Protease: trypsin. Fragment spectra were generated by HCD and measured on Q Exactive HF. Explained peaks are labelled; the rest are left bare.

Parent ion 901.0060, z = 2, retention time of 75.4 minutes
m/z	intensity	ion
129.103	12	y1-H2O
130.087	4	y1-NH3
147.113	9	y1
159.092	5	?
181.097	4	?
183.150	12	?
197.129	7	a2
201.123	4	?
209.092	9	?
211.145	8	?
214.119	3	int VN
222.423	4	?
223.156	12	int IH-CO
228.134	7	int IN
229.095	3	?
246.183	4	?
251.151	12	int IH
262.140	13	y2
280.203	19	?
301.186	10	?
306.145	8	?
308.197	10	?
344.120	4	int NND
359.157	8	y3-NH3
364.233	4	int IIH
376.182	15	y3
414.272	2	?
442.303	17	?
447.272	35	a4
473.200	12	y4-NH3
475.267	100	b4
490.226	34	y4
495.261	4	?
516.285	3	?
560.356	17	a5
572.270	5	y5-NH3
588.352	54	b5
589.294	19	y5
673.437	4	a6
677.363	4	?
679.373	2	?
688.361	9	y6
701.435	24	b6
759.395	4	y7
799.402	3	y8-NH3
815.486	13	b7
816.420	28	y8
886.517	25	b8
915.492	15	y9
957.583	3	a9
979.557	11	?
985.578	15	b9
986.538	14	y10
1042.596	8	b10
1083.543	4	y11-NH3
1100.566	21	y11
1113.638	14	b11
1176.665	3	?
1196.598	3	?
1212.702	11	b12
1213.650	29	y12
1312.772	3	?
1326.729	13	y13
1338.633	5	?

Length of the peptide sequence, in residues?
Residues: 17.

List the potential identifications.
[Gln->pyro-Glu]-QIIHLINAVGAVVNNDK
P(correct): 99%

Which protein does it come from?
Alpha-1,4 glucan phosphorylase (SMACR_09126, A0A8S8ZGG3), residues 673 to 689.

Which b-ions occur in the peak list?
b4, b5, b6, b7, b8, b9, b10, b11 and b12.